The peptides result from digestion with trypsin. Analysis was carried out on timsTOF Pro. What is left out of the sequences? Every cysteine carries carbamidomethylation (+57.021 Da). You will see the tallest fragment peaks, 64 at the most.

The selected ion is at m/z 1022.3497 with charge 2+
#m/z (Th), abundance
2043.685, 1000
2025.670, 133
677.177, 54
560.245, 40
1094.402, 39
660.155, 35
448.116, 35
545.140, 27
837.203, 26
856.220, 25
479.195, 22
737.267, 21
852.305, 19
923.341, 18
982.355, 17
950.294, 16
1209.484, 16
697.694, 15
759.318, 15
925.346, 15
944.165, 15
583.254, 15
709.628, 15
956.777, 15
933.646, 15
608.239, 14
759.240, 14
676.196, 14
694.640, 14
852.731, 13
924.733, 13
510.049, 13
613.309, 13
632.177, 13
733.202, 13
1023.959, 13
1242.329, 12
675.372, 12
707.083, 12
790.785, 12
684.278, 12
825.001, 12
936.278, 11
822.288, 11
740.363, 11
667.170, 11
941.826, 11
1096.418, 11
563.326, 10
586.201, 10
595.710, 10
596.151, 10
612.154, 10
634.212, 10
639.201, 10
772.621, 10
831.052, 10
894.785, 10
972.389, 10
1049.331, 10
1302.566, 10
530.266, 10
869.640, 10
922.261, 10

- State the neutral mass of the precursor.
  2042.685 Da, the result of (m/z minus 1.00728) times 2.

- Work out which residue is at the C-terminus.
  K, that is, lysine.

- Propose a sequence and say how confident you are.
  CDGDNDCLNGADEEGCDK, probability 0.99

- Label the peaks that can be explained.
  - y4, 479.195
- y5, 608.239
- y6, 737.267
- y7, 852.305
- y8, 923.341
- y10, 1094.402
- b4, 448.116
- b6, 677.177
- b7, 837.203
- b8, 950.294
- b5-NH3, 545.140
- b6-NH3, 660.155
- precursor, 2043.685

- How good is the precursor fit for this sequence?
  We calculate m/z 1022.3517, so the error is -1.9 ppm.

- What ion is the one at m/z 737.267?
  Identity of m/z 737.267: y6 - the last 6 residues (EEGCDK), charge 1+.